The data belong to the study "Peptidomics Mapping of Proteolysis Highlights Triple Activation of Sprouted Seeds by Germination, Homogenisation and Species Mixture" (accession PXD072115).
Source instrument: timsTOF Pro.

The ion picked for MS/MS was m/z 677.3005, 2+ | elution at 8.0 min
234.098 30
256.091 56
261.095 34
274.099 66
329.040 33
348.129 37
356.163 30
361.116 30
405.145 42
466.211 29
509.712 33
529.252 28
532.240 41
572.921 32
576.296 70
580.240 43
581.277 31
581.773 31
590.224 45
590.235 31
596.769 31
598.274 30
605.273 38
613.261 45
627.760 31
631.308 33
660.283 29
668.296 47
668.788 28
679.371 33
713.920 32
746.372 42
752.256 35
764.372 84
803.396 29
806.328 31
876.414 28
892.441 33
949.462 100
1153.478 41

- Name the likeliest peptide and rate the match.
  {"GSEMGQSTKETAQ": 0.99}

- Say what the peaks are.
  b_3-H2O (256.091), b_3 (274.099), b_4 (405.145), b_10-NH3^2 (509.712), y_10-NH3^2 (532.240), y_5 (576.296), b_6 (590.224), y_11-NH3^2 (596.769), y_11^2 (605.273), precursor-H2O^2 (668.296), precursor-NH3^2 (668.788), y_7-H2O (746.372), y_7 (764.372), y_8 (892.441), y_9 (949.462)

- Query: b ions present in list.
  b3, b4 and b6.